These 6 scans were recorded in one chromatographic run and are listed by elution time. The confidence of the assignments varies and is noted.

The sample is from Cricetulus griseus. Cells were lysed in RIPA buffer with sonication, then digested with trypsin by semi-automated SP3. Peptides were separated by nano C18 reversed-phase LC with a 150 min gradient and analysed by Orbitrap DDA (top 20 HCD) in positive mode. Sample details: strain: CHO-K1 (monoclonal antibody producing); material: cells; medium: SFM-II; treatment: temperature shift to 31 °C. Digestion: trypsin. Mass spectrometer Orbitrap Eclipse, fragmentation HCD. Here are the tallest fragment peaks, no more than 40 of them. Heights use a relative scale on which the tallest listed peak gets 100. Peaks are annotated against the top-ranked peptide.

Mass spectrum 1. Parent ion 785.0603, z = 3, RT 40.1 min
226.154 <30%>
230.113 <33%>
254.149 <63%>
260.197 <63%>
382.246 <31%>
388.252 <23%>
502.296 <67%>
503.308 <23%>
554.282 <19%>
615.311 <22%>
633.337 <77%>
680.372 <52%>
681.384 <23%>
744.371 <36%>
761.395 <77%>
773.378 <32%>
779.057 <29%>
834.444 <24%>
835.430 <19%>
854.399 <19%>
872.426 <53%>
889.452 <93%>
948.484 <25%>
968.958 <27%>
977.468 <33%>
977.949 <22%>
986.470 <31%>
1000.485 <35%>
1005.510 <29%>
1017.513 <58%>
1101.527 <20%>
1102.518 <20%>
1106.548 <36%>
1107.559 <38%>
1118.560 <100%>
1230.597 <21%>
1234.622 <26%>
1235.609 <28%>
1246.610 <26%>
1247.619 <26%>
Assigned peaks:
y2+ 260.197
y3+ 388.252
y4+ 502.296
y5+ 633.337
y6+ 761.395
y7+ 889.452
y8+ 1017.513
y9+ 1118.560
y10+ 1246.610
b3+ 254.149
b4+ 382.246
b8+ 680.372
b10+ 834.444
b12+ 948.484
b13+ 1005.510
b14+ 1106.548
b15+ 1234.622
y6-NH3+ 744.371
y7-NH3+ 872.426
y8-NH3+ 1000.485
y9-NH3+ 1101.527
a3+ 226.154
precursor-NH3+++ 779.057
internal-TQ 230.113
b14+ 13C 1107.559
y10+ 13C 1247.619
Peptide: GPVKPSGGPGGGGTQTQQQMNQLK at M+1, 0.90
Chemical formula: C97H162N32O34S
Observed mass: 2352.159 Da (M+1 peak)

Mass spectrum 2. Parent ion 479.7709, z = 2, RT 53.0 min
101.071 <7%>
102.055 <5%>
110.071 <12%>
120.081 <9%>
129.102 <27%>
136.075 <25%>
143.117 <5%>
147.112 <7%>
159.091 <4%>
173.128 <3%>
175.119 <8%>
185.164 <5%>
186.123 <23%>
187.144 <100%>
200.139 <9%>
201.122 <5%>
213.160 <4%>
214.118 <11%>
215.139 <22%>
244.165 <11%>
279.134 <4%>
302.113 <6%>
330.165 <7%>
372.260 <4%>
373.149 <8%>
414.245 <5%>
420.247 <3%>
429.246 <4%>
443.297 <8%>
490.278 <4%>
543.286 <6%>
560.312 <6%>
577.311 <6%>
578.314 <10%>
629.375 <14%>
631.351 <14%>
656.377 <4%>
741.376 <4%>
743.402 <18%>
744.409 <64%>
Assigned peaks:
y1+ 147.112
y2+ 244.165
y3+ 372.260
y4+ 443.297
y5+ 629.375
y6+ 744.409
y7++ 429.246
b2+ 215.139
b3+ 330.165
y1-H2O+ 129.102
a2+ 187.144
internal-AK 200.139
internal-DW 302.113
internal-DWA 373.149
Imm-W 159.091
Peptide: TLDWAKPK, 0.99
Chemical formula: C45H71N11O12
Precursor error: -1.2 ppm
Observed mass: 957.527 Da

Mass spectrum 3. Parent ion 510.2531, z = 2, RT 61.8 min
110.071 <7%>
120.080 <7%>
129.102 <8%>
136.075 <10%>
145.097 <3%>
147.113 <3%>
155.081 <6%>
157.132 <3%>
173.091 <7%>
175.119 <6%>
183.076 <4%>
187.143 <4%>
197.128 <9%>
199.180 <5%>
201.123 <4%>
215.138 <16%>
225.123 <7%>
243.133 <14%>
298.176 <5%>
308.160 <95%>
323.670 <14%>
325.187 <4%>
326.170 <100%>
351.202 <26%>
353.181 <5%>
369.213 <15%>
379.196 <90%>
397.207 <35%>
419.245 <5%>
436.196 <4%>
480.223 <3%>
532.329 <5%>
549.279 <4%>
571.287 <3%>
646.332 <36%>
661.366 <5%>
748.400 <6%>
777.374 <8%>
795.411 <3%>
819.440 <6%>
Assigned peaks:
y1+ 175.119
y3+ 436.196
y4+ 549.279
y5+ 646.332
y5++ 323.670
y6+ 777.374
b2+ 243.133
b2-H2O+ 225.123
a2+ 215.138
Peptide: ELMPLTC(cam)R, 0.99
Chemical formula: C42H74N12O13S2
Precursor error: -2.3 ppm
Observed mass: 1018.492 Da

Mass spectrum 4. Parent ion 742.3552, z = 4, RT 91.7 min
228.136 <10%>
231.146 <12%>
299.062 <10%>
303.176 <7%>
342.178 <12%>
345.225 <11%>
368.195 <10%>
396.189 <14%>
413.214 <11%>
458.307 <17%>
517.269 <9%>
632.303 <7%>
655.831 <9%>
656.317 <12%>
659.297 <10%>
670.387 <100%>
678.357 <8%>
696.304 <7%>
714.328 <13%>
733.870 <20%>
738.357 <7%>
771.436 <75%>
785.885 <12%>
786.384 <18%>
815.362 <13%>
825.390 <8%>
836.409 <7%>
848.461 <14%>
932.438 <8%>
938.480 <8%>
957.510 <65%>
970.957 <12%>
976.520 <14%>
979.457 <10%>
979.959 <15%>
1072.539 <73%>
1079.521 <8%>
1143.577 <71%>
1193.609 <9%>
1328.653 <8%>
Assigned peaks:
y3+ 303.176
y5+ 517.269
y6+ 632.303
y9+ 932.438
y10+ 1079.521
y15++ 785.885
y16++ 836.409
y19++ 979.457
b7+ 738.357
b8+ 825.390
b9+ 938.480
y19-NH3++ 970.957
y15++ 13C 786.384
y19++ 13C 979.959
Peptide: APHN(deam)GFLSLAGDNTGPVTHFTQADVDAGR, 0.85
Chemical formula: C128H192N38O44
Precursor error: -1.3 ppm
Observed mass: 2965.392 Da

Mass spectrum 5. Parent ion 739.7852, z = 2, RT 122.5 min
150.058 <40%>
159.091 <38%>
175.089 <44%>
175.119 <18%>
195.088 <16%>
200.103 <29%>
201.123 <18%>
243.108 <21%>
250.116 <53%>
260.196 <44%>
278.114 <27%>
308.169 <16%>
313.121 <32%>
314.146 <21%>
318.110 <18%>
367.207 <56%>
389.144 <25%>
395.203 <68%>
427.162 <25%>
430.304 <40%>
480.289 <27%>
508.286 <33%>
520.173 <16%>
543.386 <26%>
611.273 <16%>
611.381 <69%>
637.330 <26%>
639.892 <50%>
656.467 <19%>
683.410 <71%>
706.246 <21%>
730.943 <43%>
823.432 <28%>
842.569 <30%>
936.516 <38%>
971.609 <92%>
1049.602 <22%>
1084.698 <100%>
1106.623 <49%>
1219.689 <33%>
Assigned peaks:
y1+ 150.058
y2+ 313.121
y3+ 427.162
b3+ 318.110
b5+ 520.173
b6+ 706.246
a2+ 175.089
Imm-W 159.091
Peptide: AMDSDWFAQNYM, 0.90
Chemical formula: C65H87N15O21S2
Precursor error: -5.7 ppm
Observed mass: 1477.556 Da

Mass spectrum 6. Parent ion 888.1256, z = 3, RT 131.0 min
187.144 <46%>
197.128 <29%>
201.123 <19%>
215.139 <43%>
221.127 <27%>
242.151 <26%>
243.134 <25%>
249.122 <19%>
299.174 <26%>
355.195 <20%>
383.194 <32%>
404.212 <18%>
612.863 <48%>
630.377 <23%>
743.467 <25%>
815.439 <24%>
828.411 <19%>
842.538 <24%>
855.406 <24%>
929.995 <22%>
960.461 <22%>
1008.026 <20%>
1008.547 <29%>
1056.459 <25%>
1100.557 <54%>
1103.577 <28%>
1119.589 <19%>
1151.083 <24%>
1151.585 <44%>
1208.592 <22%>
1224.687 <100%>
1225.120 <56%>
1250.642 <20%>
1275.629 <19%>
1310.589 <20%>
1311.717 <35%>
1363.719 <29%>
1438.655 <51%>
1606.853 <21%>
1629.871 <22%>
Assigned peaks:
y3+ 404.212
y5+ 630.377
y6+ 743.467
y7+ 842.538
y11++ 612.863
y21++ 1100.557
y22++ 1151.083
b2+ 215.139
b10+ 1056.459
b14+ 1438.655
b2-H2O+ 197.128
a2+ 187.144
internal-PGVE 383.194
y22++ 13C 1151.585
Peptide: ITFTGEADQAPGVEPGDIVLLLQEK plus a sodium ion in place of a proton (+21.982 Da), site not determined, 0.40
Observed mass: 2661.355 Da